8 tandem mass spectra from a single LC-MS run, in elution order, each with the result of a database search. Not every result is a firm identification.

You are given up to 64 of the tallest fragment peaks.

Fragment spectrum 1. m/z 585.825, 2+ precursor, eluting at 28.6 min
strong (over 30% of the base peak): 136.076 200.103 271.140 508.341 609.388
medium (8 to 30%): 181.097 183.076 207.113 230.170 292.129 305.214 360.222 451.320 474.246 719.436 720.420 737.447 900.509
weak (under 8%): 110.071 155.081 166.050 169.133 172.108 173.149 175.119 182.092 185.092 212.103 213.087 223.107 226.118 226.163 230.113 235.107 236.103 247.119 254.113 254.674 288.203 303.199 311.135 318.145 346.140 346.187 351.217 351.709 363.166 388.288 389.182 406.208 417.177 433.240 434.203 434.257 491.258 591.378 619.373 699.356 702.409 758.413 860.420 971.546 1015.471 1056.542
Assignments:
* 136.076 = imm. Y
* 172.108 = a2
* 182.092 = b2-H2O
* 183.076 = b2-NH3
* 200.103 = b2
* 207.113 = int AY-CO
* 212.103 = int QT-H2O
* 230.113 = int QT
* 235.107 = int AY
* 254.113 = b3-NH3
* 271.140 = b3
* 292.129 = int YQ
* 305.214 = whole tag
* 360.222 = y4-H2O++
* 363.166 = int QAY
* 406.208 = a4
* 417.177 = b4-NH3
* 434.203 = b4
* 451.320 = y1
* 508.341 = y2
* 591.378 = y3-H2O
* 609.388 = y3
* 719.436 = y4-H2O
* 720.420 = y4-NH3
* 737.447 = y4
* 900.509 = y5
* 971.546 = y6
Best candidate: AQAYQTGK[TMTpro]
Conf.: 99%
Molecular formula: C45[13C]7H84N12[15N]2O16; Calculated mass: 1169.6365 Da; Source protein: Endoplasmin (Hsp90b1, P08113)

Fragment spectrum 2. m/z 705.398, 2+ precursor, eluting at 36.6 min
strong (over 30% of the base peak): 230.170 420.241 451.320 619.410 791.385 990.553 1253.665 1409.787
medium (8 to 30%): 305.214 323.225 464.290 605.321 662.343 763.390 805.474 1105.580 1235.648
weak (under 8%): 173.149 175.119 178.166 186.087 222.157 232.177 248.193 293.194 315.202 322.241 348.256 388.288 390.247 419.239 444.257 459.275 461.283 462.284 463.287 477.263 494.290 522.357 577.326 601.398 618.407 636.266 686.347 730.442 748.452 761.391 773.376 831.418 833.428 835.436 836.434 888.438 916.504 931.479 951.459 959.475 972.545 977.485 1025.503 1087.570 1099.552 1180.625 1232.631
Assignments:
* 186.087 = int GQ
* 305.214 = whole tag
* 420.241 = b1
* 451.320 = y1
* 477.263 = b2
* 522.357 = y2
* 577.326 = a3
* 601.398 = y3-H2O
* 605.321 = b3
* 619.410 = y3
* 662.343 = b4
* 730.442 = y4-H2O
* 748.452 = y4
* 763.390 = a5
* 773.376 = b5-H2O
* 791.385 = b5
* 805.474 = y5
* 888.438 = b6
* 916.504 = y6-NH3
* 931.479 = a7
* 959.475 = b7
* 972.545 = y7-H2O
* 990.553 = y7
* 1409.787 = parent
Best candidate: [TMTpro]-N[Deamidated]GQGEPAK[TMTpro]
Conf.: 99%
Molecular formula: C48[13C]14H102N12[15N]4O20; Calculated mass: 1408.7807 Da; Source protein: Peptidyl-prolyl cis-trans isomerase NIMA-interacting 1 (Pin1, Q9QUR7)

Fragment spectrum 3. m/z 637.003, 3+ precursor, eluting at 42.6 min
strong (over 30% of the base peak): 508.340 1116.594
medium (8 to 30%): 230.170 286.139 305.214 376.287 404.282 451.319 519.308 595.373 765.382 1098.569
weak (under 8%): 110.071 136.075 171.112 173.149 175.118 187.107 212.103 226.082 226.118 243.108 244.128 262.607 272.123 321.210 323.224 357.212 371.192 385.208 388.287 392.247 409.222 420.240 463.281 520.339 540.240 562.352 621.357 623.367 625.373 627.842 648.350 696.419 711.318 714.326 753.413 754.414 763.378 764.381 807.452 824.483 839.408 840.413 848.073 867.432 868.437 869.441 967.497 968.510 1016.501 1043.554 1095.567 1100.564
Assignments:
* 171.112 = b2
* 226.118 = int VGS-H2O
* 243.108 = int GAN
* 244.128 = int VGS
* 272.123 = int GDV
* 286.139 = b3
* 305.214 = whole tag
* 357.212 = a4
* 371.192 = int GDVV
* 385.208 = b4
* 451.319 = y1
* 508.340 = y2
* 595.373 = y3
* 696.419 = y4
* 807.452 = y5-NH3
* 824.483 = y5
Best candidate: IGDVVGSSGANQQTSGK[TMTpro]
Conf.: 99%
Molecular formula: C72[13C]7H134N22[15N]2O30; Calculated mass: 1907.9873 Da; Source protein: Phospholipase A-2-activating protein (Plaa, P27612)

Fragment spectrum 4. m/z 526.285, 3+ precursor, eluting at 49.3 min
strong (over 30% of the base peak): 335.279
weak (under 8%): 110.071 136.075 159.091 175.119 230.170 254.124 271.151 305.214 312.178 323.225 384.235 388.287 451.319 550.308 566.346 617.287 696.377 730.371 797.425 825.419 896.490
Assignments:
* 159.091 = imm. W
* 254.124 = b2-NH3
* 271.151 = b2
* 305.214 = whole tag
* 384.235 = b3
* 451.319 = y1
* 550.308 = b5-H2O
* 566.346 = y2
* 696.377 = b6
* 797.425 = a7
* 825.419 = b7
Best candidate: NRLPSQEWDK[TMTpro]
Conf.: 90%
Molecular formula: C63[13C]7H110N18[15N]2O21; Calculated mass: 1575.8330 Da; Source protein: Alpha-1,3/1,6-mannosyltransferase ALG2 (Alg2, Q9DBE8)

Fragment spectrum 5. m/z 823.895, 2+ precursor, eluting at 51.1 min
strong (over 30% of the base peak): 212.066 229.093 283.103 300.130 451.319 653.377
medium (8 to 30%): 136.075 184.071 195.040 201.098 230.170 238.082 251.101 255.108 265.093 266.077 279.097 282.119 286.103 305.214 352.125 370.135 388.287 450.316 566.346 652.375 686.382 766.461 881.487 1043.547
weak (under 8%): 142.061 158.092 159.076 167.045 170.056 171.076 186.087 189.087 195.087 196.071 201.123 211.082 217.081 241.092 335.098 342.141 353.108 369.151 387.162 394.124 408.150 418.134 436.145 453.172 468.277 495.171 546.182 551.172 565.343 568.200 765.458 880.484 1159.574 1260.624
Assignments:
* 136.075 = imm. Y
* 158.092 = int NA-CO
* 159.076 = int AS
* 171.076 = int ST-H2O
* 186.087 = int NA
* 189.087 = int ST
* 201.098 = a2
* 201.123 = int LS
* 211.082 = b2-H2O
* 212.066 = b2-NH3
* 217.081 = int TD
* 229.093 = b2
* 251.101 = int DY-CO
* 279.097 = int DY
* 282.119 = b3-H2O
* 283.103 = b3-NH3
* 300.130 = b3
* 305.214 = whole tag
* 369.151 = b4-H2O
* 370.135 = b4-NH3
* 387.162 = b4
* 394.124 = int DYD
* 451.319 = y1
* 495.171 = int TDYD
* 566.346 = y2
* 653.377 = y3
* 766.461 = y4
* 881.487 = y5
* 1159.574 = y7
* 1260.624 = y8
Best candidate: NNASTDYDLSDK[TMTpro]
Conf.: 99%
Molecular formula: C62[13C]7H108N16[15N]2O28; Calculated mass: 1645.7756 Da

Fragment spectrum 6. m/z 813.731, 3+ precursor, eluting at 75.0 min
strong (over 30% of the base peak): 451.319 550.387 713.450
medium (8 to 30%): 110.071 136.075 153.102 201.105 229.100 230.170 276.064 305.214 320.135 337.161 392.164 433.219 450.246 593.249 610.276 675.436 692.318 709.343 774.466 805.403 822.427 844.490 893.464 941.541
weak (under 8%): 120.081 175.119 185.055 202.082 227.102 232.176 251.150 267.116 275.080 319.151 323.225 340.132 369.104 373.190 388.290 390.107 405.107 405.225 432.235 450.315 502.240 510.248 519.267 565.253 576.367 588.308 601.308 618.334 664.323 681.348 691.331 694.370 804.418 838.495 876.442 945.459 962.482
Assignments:
* 110.071 = imm. H
* 136.075 = imm. Y
* 201.105 = int PM-CO
* 202.082 = int SN
* 227.102 = int EP
* 229.100 = int PM
* 251.150 = int HL
* 275.080 = int NC[Carbamidomethyl]
* 276.064 = int C[Carbamidomethyl]D
* 305.214 = whole tag
* 319.151 = b3-H2O
* 320.135 = b3-NH3
* 337.161 = b3
* 373.190 = int LC[Carbamidomethyl]V
* 390.107 = int NC[Carbamidomethyl]D
* 392.164 = int PMY
* 405.107 = int C[Carbamidomethyl]DE
* 432.235 = b4-H2O
* 433.219 = b4-NH3
* 450.246 = b4
* 451.319 = y1
* 510.248 = int HLC[Carbamidomethyl]V
* 550.387 = y2
* 593.249 = b5-NH3
* 610.276 = b5
* 664.323 = y8-H2O++
* 681.348 = a6
* 691.331 = b6-H2O
* 692.318 = b6-NH3
* 709.343 = b6
* 713.450 = y3
* 804.418 = b7-H2O
* 805.403 = b7-NH3
* 822.427 = b7
* 844.490 = y4
* 876.442 = b8-NH3
* 893.464 = b8
* 941.541 = y5
* 962.482 = b9-H2O
Best candidate: QAHLC[Carbamidomethyl]VLASNC[Carbamidomethyl]DEPMYVK[TMTpro]
Conf.: 99%
Molecular formula: C98[13C]7H168N26[15N]2O32S3; Calculated mass: 2438.1717 Da; Source protein: Small ribosomal subunit protein eS12 (Rps12, P63323)

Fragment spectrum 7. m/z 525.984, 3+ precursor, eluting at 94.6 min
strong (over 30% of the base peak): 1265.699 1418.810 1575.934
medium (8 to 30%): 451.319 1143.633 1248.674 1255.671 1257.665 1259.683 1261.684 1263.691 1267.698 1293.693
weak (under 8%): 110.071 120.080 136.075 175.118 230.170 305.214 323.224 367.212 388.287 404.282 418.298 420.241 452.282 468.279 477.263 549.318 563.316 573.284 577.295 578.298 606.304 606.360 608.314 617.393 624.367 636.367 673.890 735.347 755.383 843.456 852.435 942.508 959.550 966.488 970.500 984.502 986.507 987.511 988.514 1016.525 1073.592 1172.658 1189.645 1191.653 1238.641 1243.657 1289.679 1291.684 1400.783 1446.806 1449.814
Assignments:
* 120.080 = imm. F
* 305.214 = whole tag
* 404.282 = b1
* 451.319 = y1
* 617.393 = b3
* 959.550 = y5
* 1073.592 = y6
* 1172.658 = y7
* 1575.934 = parent
Best candidate: [TMTpro]-VVNPLFEK[TMTpro], carrying a sodium ion in place of a proton (+21.982 Da) at an undetermined site
Conf.: 40%

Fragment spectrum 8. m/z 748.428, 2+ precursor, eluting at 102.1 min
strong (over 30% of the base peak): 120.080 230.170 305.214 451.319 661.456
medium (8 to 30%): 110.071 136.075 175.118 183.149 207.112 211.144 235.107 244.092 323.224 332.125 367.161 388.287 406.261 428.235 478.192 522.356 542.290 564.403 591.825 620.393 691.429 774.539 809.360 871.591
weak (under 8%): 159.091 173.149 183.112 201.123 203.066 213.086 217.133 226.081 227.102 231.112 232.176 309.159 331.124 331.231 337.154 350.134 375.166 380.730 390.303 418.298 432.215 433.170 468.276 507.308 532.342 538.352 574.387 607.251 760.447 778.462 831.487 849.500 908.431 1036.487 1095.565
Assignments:
* 120.080 = imm. F
* 183.149 = int PL-CO
* 203.066 = int SD
* 207.112 = a2
* 211.144 = int PL
* 235.107 = b2
* 244.092 = int DQ
* 305.214 = whole tag
* 331.124 = int SDQ
* 332.125 = b3-H2O
* 350.134 = b3
* 451.319 = y1
* 478.192 = b4
* 564.403 = y2
* 607.251 = b5-H2O
* 661.456 = y3
* 774.539 = y4
* 871.591 = y5
Best candidate: FSDQFPLPLK[TMTpro]
Conf.: 99%
Molecular formula: C66[13C]7H111N13[15N]2O18; Calculated mass: 1494.8407 Da; Source protein: Transportin-1 (Tnpo1, Q8BFY9)

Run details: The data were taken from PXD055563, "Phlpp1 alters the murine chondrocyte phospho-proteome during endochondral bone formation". Sample from Mus musculus. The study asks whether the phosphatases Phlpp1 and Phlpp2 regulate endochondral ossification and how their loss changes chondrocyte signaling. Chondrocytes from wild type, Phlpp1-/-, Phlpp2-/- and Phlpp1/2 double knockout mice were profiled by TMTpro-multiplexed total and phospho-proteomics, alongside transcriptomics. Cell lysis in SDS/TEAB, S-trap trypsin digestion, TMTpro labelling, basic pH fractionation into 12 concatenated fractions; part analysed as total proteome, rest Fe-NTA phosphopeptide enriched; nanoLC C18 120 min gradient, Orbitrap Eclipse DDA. The sample: material: chondrocytes; extract: total protein (unenriched); fraction: 05. Digestion was done with trypsin.